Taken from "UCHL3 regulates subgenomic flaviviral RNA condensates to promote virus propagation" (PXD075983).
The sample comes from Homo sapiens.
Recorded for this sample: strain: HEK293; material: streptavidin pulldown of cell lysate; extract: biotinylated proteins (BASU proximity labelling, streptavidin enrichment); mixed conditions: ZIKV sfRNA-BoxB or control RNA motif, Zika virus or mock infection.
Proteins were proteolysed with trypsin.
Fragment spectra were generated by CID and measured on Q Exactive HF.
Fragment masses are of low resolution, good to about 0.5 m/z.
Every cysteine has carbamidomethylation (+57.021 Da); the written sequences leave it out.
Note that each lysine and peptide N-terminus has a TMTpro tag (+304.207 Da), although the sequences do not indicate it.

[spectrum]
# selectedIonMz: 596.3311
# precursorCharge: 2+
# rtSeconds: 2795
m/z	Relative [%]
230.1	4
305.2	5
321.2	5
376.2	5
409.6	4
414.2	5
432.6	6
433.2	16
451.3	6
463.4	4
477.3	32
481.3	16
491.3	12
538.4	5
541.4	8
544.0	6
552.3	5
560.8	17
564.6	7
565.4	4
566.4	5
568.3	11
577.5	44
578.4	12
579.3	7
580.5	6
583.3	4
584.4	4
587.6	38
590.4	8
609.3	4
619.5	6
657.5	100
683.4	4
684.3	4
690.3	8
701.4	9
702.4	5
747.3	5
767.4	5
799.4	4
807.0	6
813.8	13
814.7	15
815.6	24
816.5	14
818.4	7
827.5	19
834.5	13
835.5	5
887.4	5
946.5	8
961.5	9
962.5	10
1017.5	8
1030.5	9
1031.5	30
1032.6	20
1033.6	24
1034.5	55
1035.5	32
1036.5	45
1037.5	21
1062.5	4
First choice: WQQAQAR
Chance of being right: 0.90
Monoisotopic mass: 1190.6481 Da
Mass error: -0.4 ppm
Cleavages seen: 6 of 6
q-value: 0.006
Neutral mass: 1190.648 Da
Peak annotations:
| m/z | ion |
|---|---|
| 587.6 | precursor-H2O 2+ |
| 491.3 | b1 |
| 701.4 | y6 |
| 946.5 | b5 |
| 1017.5 | b6 |
| 818.4 | b4 |
| 619.5 | b2 |
| 747.3 | b3 |
| 684.3 | y6-NH3 |
| 683.4 | y6-H2O |
| 463.4 | a1 |